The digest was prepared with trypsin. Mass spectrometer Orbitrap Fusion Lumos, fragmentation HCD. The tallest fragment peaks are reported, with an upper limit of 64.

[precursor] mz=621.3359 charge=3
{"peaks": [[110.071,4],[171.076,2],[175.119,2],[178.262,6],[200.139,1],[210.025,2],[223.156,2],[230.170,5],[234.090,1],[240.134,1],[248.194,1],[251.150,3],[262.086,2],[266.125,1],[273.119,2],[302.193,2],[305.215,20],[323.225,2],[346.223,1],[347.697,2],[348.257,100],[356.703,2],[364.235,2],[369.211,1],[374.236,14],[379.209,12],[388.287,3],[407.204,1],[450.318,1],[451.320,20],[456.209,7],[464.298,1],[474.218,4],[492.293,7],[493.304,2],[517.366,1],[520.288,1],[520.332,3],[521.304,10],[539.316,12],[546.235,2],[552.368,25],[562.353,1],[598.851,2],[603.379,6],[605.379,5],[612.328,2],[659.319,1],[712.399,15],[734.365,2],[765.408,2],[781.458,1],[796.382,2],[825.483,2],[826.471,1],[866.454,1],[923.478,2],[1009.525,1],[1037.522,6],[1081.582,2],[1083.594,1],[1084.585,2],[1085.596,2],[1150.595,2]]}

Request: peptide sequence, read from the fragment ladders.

A neutral mass of 1860.986 Da follows from the precursor at m/z 621.3359 with charge 3+.

y ions, from the C-terminus, starting at water plus a proton (19.018):
y1 451.320: +432.302 = K(+304.21)
y2 552.368: +101.048 = T
y3 712.399: +160.031 = C(+57.02)
y4 825.483: +113.084 = L/I
The gap from the last y ion to the whole peptide (MH+) is 1036.51, which corresponds to unidentified residues

From a start of one proton (1.007), the b ions read from the N-terminal end:
b 379.209: +378.202 = unidentified residues
b 492.293: +113.084 = L/I
b 605.379: +113.086 = L/I
b 765.408: +160.029 = C(+57.02)
b 866.454: +101.046 = T
b 923.478: +57.024 = G
b 1037.522: +114.044 = N
b 1150.595: +113.073 = L/I
Spacing between the final b ion and MH+ minus water: 693.39 = unidentified residues

Sequence with mass gaps: [378.202]LLC[Carbamidomethyl]TGNLC[Carbamidomethyl]TK[TMTpro]. L = Leu or Ile.

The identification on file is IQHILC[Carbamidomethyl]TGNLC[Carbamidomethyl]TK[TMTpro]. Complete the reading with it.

The gap of 378.202 is IQH, calculated 378.202.
The peptide's calculated mass is 1860.987 Da.

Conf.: high, 99%
Identified fragments:
451.320: y1
552.368: y2
712.399: y3
356.703: y3 2+
825.483: y4
379.209: b3
492.293: b4
605.379: b5
765.408: b6
866.454: b7
923.478: b8
1037.522: b9
1150.595: b10
347.697: y3-H2O 2+
464.298: a4
1009.525: a9
273.119: int(TGN)
364.235: int(HIL)
110.071: H immonium
305.215: intact tag